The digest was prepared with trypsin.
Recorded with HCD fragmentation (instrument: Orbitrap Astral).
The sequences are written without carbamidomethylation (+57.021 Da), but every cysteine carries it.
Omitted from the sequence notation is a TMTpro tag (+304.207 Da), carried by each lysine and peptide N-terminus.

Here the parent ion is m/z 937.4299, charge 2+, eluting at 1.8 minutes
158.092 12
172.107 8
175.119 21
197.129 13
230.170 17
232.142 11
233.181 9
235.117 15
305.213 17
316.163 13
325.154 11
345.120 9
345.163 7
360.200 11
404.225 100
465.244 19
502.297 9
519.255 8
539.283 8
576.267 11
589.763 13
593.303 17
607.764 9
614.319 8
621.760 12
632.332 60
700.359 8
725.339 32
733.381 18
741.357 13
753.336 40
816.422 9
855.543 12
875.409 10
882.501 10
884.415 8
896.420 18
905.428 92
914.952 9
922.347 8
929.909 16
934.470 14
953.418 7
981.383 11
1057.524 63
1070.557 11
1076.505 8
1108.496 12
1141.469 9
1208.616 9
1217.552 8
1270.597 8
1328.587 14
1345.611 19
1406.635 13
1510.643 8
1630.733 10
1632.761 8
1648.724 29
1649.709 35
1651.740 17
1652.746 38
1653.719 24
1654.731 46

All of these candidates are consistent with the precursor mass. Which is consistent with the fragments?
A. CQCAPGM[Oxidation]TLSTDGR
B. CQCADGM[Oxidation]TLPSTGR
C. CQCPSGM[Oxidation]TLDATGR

C
The counts of b and y ions that match are 7 for A, 5 for B and 10 for C.

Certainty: almost certain, 98%
Matched peaks: 175.119 [y1] | 232.142 [y2] | 404.225 [y4] | 519.255 [y5] | 632.332 [y6] | 733.381 [y7] | 465.244 [b1] | 593.303 [b2] | 753.336 [b3] | 1141.469 [b7] | 158.092 [y1-NH3] | 316.163 [y3-NH3] | 614.319 [y6-H2O] | 816.422 [y8-CH4SO] | 1057.524 [y11-CH4SO] | 1217.552 [y12-CH4SO] | 1345.611 [y13-CH4SO] | 576.267 [b2-NH3] | 1406.635 [b10-CH4SO] | 725.339 [a3] | 905.428 [parent-CH4SO 2+] | 345.120 [internal CPS] | 305.213 [tag ion]